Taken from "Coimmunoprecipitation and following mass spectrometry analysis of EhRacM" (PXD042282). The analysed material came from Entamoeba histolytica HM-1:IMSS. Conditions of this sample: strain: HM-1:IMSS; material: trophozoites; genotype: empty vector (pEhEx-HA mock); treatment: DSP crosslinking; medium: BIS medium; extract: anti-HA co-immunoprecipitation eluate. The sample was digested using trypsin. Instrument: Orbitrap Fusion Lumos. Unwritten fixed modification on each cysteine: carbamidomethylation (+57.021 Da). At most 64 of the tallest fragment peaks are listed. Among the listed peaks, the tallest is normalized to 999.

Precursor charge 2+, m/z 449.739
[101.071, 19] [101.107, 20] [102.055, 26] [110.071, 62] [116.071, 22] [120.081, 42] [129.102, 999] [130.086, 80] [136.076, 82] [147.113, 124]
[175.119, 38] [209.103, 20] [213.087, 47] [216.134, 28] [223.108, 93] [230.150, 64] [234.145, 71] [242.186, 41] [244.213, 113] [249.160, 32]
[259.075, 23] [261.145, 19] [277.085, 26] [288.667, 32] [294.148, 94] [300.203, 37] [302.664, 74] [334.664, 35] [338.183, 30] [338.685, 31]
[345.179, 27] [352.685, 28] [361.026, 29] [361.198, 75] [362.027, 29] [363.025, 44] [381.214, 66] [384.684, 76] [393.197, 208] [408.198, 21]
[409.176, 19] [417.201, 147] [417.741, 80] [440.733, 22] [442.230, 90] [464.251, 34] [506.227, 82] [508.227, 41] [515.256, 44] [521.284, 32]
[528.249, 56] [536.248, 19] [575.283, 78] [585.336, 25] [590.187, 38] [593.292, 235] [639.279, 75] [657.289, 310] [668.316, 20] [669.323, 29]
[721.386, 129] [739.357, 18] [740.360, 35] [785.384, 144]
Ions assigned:
147.113 y1
234.145 y2
381.214 y3
528.249 y4
657.289 y5
785.384 y6
393.197 y6 2+
242.186 b2
129.102 y1-H2O
130.086 y1-NH3
216.134 y2-H2O
464.251 y4-CH4SO
593.292 y5-CH4SO
639.279 y5-H2O
721.386 y6-CH4SO
361.198 y6-CH4SO 2+
384.684 y6-NH3 2+
417.741 precursor-CH4SO 2+
440.733 precursor-H2O 2+
101.107 imm K
102.055 imm E
120.081 imm F
Potential peptides:
1. LKEM[Oxidation]FSK	99%
Bonds covered: 6 of 6; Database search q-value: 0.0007; Protein's organism: Entamoeba histolytica; Precursor neutral mass: 897.463 Da; Order not shown by the fragments: none
Probably mixed in: IAHAQM[Oxidation]AVPDM[Oxidation]K (3+), giving y2 294.148, y3 409.176, y4 506.227, b5 521.284, b6 668.316, b7 739.357